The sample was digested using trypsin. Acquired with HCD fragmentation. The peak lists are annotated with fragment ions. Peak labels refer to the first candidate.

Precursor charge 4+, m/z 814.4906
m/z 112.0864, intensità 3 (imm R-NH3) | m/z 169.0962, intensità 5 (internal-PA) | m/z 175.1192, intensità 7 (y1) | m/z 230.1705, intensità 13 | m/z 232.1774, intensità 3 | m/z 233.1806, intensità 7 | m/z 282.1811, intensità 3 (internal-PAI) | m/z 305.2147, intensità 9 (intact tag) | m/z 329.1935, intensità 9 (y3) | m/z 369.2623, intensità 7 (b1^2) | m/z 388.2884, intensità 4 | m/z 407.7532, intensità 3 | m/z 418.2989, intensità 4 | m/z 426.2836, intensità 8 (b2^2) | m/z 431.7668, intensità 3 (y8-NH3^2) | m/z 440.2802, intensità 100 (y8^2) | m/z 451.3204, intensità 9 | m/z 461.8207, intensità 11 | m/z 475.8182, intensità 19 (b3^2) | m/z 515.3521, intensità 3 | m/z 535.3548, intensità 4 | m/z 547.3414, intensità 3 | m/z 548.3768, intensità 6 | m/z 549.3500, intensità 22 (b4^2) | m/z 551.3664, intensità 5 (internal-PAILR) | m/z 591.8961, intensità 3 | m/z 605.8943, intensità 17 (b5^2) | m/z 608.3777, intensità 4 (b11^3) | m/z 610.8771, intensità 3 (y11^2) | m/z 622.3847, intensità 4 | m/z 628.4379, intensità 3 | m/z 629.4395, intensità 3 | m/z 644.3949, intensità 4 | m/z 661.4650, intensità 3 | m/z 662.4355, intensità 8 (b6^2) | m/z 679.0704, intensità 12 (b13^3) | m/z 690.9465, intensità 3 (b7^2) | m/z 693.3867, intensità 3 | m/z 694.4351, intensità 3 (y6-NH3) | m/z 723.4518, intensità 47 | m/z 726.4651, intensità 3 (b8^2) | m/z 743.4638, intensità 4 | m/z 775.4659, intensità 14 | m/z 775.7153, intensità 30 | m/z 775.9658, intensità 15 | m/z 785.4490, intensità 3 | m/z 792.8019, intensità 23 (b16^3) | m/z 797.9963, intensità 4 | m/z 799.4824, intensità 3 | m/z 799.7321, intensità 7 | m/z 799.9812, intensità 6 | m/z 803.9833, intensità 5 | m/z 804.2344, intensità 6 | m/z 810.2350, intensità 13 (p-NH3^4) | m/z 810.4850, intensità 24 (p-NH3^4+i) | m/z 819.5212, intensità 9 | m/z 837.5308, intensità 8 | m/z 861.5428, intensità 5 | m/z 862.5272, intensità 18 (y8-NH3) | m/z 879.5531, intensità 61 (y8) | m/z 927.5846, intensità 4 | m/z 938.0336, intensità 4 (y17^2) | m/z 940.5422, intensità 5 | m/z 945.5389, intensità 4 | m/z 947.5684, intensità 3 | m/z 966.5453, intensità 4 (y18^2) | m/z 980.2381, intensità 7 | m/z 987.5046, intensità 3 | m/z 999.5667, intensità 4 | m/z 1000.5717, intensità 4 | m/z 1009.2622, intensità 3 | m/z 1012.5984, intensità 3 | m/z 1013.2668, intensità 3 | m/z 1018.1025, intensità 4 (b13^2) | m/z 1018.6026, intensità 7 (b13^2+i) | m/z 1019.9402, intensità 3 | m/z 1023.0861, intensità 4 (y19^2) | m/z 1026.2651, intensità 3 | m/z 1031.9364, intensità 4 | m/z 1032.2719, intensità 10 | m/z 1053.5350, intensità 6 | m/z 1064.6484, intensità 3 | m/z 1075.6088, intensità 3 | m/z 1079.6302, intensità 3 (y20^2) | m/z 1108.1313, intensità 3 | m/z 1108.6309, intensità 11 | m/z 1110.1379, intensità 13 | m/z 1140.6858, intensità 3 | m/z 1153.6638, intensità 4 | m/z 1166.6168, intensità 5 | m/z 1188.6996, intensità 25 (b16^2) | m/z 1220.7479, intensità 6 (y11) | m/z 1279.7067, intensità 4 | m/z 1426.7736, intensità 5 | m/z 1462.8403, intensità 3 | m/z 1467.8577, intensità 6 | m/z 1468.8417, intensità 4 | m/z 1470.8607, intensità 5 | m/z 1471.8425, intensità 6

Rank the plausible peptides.
[TMTpro]-K[TMTpro]NVFIIGATNRPDIIDPAILRPGR
Confidence in the match: 99%